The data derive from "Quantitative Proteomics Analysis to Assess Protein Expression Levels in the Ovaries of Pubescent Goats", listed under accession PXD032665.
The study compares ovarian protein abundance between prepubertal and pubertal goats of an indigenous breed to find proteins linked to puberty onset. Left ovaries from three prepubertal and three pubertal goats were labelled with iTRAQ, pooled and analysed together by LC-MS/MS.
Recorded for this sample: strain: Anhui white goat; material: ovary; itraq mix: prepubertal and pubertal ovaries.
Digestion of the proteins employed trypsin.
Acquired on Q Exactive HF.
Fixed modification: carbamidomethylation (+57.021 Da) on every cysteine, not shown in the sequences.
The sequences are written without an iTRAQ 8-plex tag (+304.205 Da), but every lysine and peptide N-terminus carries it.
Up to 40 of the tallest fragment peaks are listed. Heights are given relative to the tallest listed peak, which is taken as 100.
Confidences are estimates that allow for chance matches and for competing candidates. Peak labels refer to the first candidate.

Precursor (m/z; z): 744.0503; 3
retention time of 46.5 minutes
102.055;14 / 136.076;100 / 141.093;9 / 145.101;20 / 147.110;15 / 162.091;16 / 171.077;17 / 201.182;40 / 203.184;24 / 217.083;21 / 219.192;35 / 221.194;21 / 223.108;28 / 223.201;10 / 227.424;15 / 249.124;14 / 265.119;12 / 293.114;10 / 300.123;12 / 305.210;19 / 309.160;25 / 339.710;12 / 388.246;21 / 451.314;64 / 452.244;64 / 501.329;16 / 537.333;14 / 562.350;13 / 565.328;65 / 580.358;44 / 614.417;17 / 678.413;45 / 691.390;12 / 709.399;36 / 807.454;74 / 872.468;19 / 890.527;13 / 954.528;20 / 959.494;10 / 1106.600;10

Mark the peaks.
y1+ = 451.314, y2+ = 580.358, y3+ = 709.399, y4+ = 872.468, y5+ = 959.494, b1+ = 452.244, b2+ = 565.328, b3+ = 678.413, b4+ = 807.454, b5+ = 954.528, y2-H2O+ = 562.350, y3-H2O+ = 691.390, b2-CH4SO+ = 501.329, b3-CH4SO+ = 614.417, b5-CH4SO+ = 890.527, b7-CH4SO+ = 1106.600, a2+ = 537.333, internal-TD = 217.083, internal-FT = 249.124, internal-YE-CO = 265.119, internal-YE = 293.114, imm. E = 102.055, imm. Y = 136.076, intact tag = 305.210

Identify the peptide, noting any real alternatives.
M[Oxidation]LLEFTDTSYEEK
Confidence in the match: near certain, 99%

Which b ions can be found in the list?
b1, b2, b3, b4 and b5.

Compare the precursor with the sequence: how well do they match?
The expected m/z is 744.0518, making the error -2.0 ppm.

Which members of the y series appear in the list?
y1, y2, y3, y4 and y5.

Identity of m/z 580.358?
m/z 580.358, ion y2+, the last 2 residues (EK), charge 1+.